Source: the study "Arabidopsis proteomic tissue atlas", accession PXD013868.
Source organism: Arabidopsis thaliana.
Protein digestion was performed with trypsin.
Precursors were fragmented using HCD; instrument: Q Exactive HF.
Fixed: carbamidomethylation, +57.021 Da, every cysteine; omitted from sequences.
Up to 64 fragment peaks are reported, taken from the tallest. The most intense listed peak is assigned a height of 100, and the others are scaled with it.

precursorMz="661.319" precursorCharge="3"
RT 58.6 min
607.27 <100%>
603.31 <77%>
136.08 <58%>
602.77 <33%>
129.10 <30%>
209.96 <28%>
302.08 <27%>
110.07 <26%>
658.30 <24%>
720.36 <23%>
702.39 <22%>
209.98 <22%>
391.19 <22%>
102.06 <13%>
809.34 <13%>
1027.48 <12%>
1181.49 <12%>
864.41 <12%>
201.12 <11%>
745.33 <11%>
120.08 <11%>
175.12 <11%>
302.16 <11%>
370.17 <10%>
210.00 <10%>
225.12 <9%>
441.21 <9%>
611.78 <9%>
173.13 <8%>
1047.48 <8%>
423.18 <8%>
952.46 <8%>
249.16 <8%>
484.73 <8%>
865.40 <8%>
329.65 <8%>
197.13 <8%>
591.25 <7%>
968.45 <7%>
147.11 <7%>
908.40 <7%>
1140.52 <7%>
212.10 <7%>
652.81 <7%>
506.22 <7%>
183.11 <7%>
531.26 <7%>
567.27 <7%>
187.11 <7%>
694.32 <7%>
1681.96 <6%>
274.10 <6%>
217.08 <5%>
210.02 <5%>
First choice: ADHLEGADVSADVVPTETR - probable
Elemental formula: C82H132N24O33; Matched intensity: 24%; Bonds covered: 7 of 18; Precursor neutral mass: 1980.935 Da; Residues whose order the peaks leave open: A1-A7, S10-D12, P15-T18
Explained peaks:
ion	m/z
Imm-E	102.06
Imm-H	110.07
y1	175.12
y5++	302.16
b12++	591.25
y5	603.31
b7	694.32
y6	702.39
b8	809.34
b9	908.40
b12	1181.49